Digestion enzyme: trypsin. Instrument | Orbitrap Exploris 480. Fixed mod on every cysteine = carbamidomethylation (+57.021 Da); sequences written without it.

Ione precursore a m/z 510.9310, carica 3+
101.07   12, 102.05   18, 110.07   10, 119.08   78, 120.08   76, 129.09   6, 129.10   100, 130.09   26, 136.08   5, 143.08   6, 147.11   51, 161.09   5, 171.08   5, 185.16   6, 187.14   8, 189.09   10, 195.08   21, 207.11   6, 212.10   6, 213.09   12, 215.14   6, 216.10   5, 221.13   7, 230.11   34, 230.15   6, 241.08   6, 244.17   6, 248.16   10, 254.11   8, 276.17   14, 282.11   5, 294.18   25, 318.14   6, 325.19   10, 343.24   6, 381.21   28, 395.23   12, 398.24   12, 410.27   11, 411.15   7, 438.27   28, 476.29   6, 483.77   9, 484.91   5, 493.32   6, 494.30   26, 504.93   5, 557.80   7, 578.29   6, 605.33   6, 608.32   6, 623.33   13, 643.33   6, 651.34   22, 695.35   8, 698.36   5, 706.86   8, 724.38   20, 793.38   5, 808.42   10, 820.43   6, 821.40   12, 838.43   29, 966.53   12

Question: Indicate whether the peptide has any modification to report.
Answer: No reportable modification.

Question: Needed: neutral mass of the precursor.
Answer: The expression (m/z − 1.00728) × 3 evaluates to 1529.771 Da.

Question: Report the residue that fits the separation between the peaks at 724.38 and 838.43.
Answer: Taking the difference yields 114.05, in agreement with asparagine (N), residue mass 114.04.

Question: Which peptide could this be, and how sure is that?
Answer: TQSTFKNTEISFK 0.99

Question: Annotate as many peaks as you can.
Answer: 129.10: y_1-H2O | 120.08: F immonium | 147.11: y_1 | 230.11: b_2 | 838.43: y_7 | 381.21: y_3 | 130.09: y_1-NH3 | 494.30: y_4 | 294.18: y_2 | 651.34: y_11²⁺ | 724.38: y_6 | 102.05: E immonium | 276.17: y_2-H2O | 623.33: y_5 | 821.40: y_7-NH3 | 101.07: Q immonium | 213.09: b_2-NH3 | 966.53: y_8 | 189.09: int ST | 483.77: y_8²⁺ | 706.86: y_12-NH3²⁺ | 212.10: b_2-H2O | 605.33: y_5-H2O | 820.43: y_7-H2O | 476.29: y_4-H2O | 171.08: int ST-H2O | 504.93: precursor-H2O³⁺ | 161.09: int ST-CO | 216.10: int QS

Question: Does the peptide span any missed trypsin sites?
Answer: 1: after K6.

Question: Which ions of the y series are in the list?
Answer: y1, y2, y3, y4, y5, y6, y7, y8 and y11.